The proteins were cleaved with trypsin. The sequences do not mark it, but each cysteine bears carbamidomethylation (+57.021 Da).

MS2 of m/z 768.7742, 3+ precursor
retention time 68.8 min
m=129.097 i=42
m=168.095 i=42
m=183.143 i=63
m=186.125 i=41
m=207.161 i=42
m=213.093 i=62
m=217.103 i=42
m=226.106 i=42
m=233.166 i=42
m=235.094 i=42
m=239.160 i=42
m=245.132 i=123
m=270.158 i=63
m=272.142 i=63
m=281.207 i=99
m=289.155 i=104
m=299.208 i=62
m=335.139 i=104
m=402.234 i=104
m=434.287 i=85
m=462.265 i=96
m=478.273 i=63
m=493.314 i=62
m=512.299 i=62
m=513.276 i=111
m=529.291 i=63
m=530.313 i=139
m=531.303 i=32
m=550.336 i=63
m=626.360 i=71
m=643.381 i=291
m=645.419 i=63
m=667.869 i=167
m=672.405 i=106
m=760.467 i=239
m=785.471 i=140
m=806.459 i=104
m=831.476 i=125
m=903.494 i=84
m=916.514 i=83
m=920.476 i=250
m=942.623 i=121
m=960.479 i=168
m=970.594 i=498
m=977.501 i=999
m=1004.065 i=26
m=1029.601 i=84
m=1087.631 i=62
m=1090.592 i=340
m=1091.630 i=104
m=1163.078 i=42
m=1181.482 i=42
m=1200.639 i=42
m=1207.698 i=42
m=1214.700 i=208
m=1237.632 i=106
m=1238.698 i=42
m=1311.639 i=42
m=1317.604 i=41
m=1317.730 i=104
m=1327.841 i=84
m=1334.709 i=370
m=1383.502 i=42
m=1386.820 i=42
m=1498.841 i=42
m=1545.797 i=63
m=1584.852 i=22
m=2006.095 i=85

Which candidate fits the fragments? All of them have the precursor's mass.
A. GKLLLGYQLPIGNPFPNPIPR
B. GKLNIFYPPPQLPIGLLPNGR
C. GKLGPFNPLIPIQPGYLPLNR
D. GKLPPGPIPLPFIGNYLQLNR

Choose D, GKLPPGPIPLPFIGNYLQLNR. b and y ions matched: 4 for A, 3 for B, 7 for C and 22 for D.

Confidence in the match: 99%
Annotated peaks: 977.501 [y8], 970.594 [b10], 1334.709 [y11], 1090.592 [y9], 643.381 [y5], 920.476 [y7], 760.467 [b8], 1214.700 [b12], 960.479 [y8-NH3], 667.869 [y11^2+], 530.313 [y4], 831.476 [b16^2+], 513.276 [y4-NH3], 1237.632 [y10], 1317.730 [y11-NH3], 289.155 [y2], 402.234 [y3], 806.459 [y6], 281.207 [b3-H2O], 462.265 [int PPGPI], 2006.095 [y18], 903.494 [y7-NH3], 1327.841 [b13], 626.360 [y5-NH3], 272.142 [y2-NH3], 550.336 [b6], 299.208 [b3], 493.314 [b5], 1498.841 [b15], 186.125 [b2]